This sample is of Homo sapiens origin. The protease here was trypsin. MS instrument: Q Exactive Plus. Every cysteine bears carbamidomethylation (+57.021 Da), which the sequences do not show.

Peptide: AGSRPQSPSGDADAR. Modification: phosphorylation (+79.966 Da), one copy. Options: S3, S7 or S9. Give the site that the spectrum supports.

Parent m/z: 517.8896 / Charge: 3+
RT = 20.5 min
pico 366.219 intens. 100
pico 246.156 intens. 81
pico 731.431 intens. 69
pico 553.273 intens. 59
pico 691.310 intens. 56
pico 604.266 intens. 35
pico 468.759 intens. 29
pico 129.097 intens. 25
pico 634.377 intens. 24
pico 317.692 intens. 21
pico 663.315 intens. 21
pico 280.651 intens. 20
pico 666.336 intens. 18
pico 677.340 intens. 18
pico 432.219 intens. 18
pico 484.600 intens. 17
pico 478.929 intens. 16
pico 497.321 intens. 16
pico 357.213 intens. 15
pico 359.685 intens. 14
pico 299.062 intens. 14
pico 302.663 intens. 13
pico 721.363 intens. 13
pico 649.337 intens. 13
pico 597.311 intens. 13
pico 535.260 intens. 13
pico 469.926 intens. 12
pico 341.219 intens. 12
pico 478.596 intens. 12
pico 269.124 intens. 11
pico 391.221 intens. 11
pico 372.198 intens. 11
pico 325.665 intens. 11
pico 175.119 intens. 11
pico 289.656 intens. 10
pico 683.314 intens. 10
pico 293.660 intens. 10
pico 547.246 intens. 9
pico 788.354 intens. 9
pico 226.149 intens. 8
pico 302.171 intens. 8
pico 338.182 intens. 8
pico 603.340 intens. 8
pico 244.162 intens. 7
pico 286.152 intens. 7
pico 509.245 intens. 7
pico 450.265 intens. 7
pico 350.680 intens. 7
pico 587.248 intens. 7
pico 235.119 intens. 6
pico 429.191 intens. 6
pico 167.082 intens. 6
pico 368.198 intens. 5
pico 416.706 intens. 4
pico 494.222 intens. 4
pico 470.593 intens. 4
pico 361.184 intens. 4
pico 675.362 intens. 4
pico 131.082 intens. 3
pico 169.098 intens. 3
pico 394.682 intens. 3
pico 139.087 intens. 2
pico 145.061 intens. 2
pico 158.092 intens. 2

S7, not S9, is consistent with y8++ at 394.682, y7 at 691.310 and y8 at 788.354. S7 fits b4 at 372.198 and b6 at 597.311; the alternative, S3, fails to. AGSRPQS(ph)PSGDADAR, with S7 as the site.

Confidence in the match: 99%
Marked peaks: 158.092: y1-NH3, 175.119: y1, 246.156: y2, 361.184: y3, 372.198: b4, 394.682: y8++, 429.191: y9-H3PO4++, 432.219: y4, 547.246: y5, 587.248: y6-NH3, 597.311: b6, 604.266: y6, 663.315: y13-H3PO4++, 666.336: b7-H3PO4, 691.310: y7, 788.354: y8